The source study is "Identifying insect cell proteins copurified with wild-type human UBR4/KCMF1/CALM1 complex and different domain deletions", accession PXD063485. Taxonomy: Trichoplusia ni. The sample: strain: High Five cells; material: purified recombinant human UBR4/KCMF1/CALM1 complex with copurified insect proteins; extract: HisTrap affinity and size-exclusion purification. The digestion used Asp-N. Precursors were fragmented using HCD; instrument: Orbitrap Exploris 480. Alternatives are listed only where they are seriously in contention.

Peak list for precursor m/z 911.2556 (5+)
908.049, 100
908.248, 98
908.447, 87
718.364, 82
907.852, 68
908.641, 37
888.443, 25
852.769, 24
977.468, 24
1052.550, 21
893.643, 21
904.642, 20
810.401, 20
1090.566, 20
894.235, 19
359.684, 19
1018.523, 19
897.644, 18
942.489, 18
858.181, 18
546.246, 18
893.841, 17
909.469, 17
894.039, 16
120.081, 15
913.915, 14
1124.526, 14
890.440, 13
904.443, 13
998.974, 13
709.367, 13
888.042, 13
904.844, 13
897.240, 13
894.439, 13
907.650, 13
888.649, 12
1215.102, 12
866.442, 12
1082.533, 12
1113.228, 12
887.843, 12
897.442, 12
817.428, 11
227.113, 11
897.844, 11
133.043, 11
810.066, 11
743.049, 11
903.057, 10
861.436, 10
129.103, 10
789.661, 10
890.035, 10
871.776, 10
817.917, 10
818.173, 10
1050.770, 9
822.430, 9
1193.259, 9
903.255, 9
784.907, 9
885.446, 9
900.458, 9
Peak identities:
y2	227.113
y6	718.364
y6++	359.684
y7	817.428
y8	977.468
y9	1124.526
y15++	913.915
y17++	998.974
y24+++	904.443
b9++	546.246
b22+++	810.066
b23+++	852.769
b24+++	871.776
b25+++	909.469
b26+++	942.489
b28+++	1018.523
precursor-H2O^5	907.650
precursor-NH3^5	907.852
imm. F	120.081
imm. C(cam)	133.043
b22+++ isotope	810.401
precursor-NH3^5 isotope	908.049
precursor-NH3^5 2nd isotope	908.248
precursor-NH3^5 3rd isotope	908.447
Proposed sequence: DAYERRNADSHRVIGTLLGTSDKGIVEVTNC[Carbamidomethyl]FC[Carbamidomethyl]VPHKEHA 90%
Mods: carbamidomethylation on C31 and carbamidomethylation on C33; Chemical formula: C193H307N61O63S2; Calculated mass: 4551.2136 Da; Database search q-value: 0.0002; Protein: Eukaryotic translation initiation factor 3 subunit F (LOC113506587, A0A7E5WWK3); Location: 19-58; Protein's organism: Trichoplusia ni; Observed mass: 4551.242 Da